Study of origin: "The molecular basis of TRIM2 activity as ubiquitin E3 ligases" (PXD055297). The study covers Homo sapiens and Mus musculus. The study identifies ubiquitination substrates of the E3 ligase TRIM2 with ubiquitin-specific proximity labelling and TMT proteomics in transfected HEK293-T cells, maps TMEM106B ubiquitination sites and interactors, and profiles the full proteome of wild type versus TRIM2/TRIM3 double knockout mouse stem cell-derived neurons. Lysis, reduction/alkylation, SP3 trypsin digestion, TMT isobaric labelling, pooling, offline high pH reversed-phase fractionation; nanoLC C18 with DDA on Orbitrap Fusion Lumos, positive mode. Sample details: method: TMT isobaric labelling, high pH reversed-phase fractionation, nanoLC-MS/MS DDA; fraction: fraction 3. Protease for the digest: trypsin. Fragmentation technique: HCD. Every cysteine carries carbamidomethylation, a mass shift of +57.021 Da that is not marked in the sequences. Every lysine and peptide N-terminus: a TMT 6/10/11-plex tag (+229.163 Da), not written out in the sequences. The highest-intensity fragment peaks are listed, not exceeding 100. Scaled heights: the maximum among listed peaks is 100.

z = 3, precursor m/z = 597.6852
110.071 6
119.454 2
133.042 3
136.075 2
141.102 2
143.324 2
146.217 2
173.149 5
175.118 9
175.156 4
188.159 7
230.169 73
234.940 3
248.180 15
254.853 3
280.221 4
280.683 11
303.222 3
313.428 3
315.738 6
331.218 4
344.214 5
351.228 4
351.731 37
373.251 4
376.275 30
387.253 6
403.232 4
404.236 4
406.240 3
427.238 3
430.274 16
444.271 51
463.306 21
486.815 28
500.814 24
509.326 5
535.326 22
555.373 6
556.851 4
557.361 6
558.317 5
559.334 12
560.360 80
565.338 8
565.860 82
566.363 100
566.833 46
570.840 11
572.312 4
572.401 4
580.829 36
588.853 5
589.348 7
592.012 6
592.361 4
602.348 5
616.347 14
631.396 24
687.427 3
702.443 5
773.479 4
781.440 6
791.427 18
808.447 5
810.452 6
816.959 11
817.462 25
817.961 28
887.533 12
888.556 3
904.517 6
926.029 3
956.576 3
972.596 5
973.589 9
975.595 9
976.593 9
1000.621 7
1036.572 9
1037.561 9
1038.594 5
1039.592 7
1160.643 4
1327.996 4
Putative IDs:
  KDANLCAPSK (99%)
Modified residues: only the fixed ones
Chemical formula: C69[13C]12H138N17[15N]3O22S
Monoisotopic mass: 1790.0329 Da
Precursor error: +0.5 ppm
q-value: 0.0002
Explained peaks:
ion	m/z
imm(C(cam))	133.042
intact tag	230.169
y3++	280.683
b2++	351.731
y1	376.275
b3++	387.253
b4++	444.271
y2	463.306
b5++	500.814
y3	560.360
b6-NH3++	572.312
b6++	580.829
precursor-NH3+++	592.012
b7++	616.347
y4	631.396
y5	791.427
b4	887.533
y6	904.517
b5	1000.621
b6	1160.643